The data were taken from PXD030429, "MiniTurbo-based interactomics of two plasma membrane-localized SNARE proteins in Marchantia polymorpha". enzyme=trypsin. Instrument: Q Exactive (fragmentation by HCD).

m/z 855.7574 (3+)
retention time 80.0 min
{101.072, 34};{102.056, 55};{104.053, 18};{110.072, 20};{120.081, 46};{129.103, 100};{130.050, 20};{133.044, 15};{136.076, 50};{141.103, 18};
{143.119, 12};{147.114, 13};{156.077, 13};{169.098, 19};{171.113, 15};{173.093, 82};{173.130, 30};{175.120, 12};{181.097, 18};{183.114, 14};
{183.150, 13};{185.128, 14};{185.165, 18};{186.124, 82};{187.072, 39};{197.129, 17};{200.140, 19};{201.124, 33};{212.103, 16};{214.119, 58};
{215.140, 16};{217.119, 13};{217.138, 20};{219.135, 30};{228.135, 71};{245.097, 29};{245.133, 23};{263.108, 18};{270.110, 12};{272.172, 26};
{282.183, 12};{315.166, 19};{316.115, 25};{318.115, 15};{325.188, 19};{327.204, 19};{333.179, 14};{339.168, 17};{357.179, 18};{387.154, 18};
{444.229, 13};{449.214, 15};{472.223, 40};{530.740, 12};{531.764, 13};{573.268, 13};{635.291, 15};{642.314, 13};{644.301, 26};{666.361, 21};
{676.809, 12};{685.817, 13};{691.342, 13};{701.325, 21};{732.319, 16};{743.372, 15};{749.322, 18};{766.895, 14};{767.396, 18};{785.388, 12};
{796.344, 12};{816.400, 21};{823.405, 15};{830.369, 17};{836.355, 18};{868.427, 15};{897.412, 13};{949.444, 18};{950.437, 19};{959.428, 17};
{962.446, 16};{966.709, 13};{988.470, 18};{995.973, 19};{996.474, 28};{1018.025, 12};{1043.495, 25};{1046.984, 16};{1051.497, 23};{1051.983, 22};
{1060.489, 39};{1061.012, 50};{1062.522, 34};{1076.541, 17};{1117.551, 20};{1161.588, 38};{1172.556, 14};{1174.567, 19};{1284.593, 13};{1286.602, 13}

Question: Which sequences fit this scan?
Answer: M(+15.99)PNIYNSLIVKDQNSAGEEINVT
Assignment confidence: 0.99

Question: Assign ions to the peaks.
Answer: 101.072 imm(Q) | 102.056 y1-H2O | 104.053 imm(M) | 136.076 imm(Y) | 181.097 b2-CH4SO | 201.124 y2-H2O | 219.135 y2 | 245.097 b2 | 315.166 y3-H2O | 316.115 int(GEE) | 325.188 int(PNI) | 327.204 int(INV) | 333.179 y3 | 339.168 int(EIN-H2O) | 357.179 int(EIN) | 387.154 int(AGEE) | 444.229 a4 | 472.223 b4 | 635.291 b5 | 743.372 y14-H2O²⁺ | 749.322 b6 | 766.895 b13²⁺ | 767.396 b13²⁺+i | 836.355 b7 | 949.444 b8 | 995.973 b18²⁺ | 996.474 b18²⁺+i | 1051.497 b19-H2O²⁺ | 1051.983 b19-NH3²⁺ | 1060.489 b19²⁺ | 1062.522 b9 | 1161.588 b10

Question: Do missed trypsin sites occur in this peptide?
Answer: 1 missed: after K11.